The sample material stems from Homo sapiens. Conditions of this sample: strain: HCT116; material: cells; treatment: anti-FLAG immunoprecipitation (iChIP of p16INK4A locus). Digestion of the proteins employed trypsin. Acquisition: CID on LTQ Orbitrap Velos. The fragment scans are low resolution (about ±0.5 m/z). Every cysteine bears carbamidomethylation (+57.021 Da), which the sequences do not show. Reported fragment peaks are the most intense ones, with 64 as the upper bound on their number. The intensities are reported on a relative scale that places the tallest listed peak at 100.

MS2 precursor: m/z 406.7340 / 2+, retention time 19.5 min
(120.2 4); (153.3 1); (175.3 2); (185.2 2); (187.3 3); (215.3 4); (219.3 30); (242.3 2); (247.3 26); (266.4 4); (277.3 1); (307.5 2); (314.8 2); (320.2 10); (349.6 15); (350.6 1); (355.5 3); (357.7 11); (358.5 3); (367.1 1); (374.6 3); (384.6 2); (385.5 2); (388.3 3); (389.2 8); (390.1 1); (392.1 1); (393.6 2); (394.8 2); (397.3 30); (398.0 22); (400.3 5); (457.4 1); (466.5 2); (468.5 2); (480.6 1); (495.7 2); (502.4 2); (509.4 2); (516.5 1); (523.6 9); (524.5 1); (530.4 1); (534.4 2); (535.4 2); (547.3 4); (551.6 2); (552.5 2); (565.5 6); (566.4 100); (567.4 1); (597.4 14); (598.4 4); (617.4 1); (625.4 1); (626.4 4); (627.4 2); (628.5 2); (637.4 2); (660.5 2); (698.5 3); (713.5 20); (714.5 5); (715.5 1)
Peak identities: 120.2 is Imm-F, 219.3 is a2, 247.3 is b2, 266.4 is y2, 398.0 is parent-H2O²⁺, 400.3 is b4-H2O, 547.3 is b5, 566.4 is y5, 567.4 is y5 iso1, 713.5 is y6, 714.5 is y6 iso1
Sequence: VFGNEIK[Label:13C(6)]
P(correct): 99%
Next best: none in contention
PTMs: a heavy SILAC label on K7 | Formula: C31[13C]6H59N9O11 | Calculated monoisotopic mass: 811.4535 Da | Bond coverage: 3 of 6 | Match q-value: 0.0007 | Protein: Nucleolin (NCL, P19338) | Residues: 371-377 | Residues the ladder does not order: G3-E5, I6-K7